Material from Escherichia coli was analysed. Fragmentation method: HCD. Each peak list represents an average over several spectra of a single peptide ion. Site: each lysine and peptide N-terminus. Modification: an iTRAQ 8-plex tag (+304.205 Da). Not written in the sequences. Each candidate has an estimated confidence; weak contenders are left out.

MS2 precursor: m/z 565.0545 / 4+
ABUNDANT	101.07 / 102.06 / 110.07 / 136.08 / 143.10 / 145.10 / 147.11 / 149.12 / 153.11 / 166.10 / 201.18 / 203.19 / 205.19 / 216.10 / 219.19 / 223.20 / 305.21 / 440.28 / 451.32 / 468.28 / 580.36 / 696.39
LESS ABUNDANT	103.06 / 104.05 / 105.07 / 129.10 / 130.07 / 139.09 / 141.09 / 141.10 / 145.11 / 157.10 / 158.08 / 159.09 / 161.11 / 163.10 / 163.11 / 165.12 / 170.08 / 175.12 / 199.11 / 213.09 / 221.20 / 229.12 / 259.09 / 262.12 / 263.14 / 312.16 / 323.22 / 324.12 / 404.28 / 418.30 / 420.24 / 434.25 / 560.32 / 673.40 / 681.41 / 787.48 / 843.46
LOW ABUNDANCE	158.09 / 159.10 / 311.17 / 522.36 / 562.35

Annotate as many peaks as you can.
451.32 -> y1 +K, 580.36 -> y2 +E, 681.41 -> y3 +T, 468.28 -> b1 +Y, 696.39 -> b3 +LN[+0.9840], 843.46 -> b4 +F, 562.35 -> y2-H2O, 440.28 -> a1, 101.07 -> imm Q, 102.06 -> imm E, 136.08 -> imm Y, 305.21 -> intact tag

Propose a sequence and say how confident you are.
YLN[+0.9840]FNQLSQYTEK (99%)

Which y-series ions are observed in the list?
y1, y2 and y3.

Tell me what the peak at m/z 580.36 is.
That's y2 at m/z 580.36, in other words the last 2 residues (EK), charge 1+.